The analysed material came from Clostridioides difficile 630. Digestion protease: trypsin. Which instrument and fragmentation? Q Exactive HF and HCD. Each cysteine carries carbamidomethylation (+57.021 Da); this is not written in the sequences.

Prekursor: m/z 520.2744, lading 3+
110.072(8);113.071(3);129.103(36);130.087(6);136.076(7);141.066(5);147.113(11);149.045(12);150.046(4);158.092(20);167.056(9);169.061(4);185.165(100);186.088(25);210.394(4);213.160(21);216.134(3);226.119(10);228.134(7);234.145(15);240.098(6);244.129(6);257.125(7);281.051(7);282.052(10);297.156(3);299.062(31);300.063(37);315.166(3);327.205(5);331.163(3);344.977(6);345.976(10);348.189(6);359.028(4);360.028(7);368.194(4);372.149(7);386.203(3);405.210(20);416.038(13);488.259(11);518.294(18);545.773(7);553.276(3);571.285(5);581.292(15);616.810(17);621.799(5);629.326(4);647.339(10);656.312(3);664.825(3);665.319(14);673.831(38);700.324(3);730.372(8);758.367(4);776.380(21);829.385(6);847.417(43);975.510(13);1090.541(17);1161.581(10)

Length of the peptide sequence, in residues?
15 amino acid residues.

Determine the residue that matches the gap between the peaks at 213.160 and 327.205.
Between the peaks lies a gap of 114.045, matching asparagine (N), for which the residue mass is 114.043.

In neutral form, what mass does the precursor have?
From (m/z − 1.00728) × 3 we get 1557.801 Da.

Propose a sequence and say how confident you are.
VINAADKAEELGNSK (prob. 99%)

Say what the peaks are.
y1 (147.113) | y2 (234.145) | y3 (348.189) | y4 (405.210) | y5 (518.294) | y6 (647.339) | y7 (776.380) | y8 (847.417) | y9 (975.510) | y9^2 (488.259) | y10 (1090.541) | y10^2 (545.773) | y11 (1161.581) | y11^2 (581.292) | y12^2 (616.810) | y13^2 (673.831) | y14^2 (730.372) | b2 (213.160) | b3 (327.205) | y1-H2O (129.103) | y1-NH3 (130.087) | y2-H2O (216.134) | y3-NH3 (331.163) | y6-H2O (629.326) | y6-H2O^2 (315.166) | y7-H2O (758.367) | y13-H2O^2 (664.825) | y13-NH3^2 (665.319) | a2 (185.165) | NA-CO internal (158.092) | NA internal (186.088) | IN internal (228.134) | DK internal (244.129) | NAA internal (257.125) | NAAD internal (372.149) | AADK internal (386.203)

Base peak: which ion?
The ion a2 accounts for m/z 185.165: the first 2 residues (VI), charge 1+, minus CO.

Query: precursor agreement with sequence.
Expected m/z 520.2739; deviation +1.0 ppm.

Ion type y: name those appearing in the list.
y1, y2, y3, y4, y5, y6, y7, y8, y9, y10, y11, y12, y13 and y14.

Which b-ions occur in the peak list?
b2 and b3.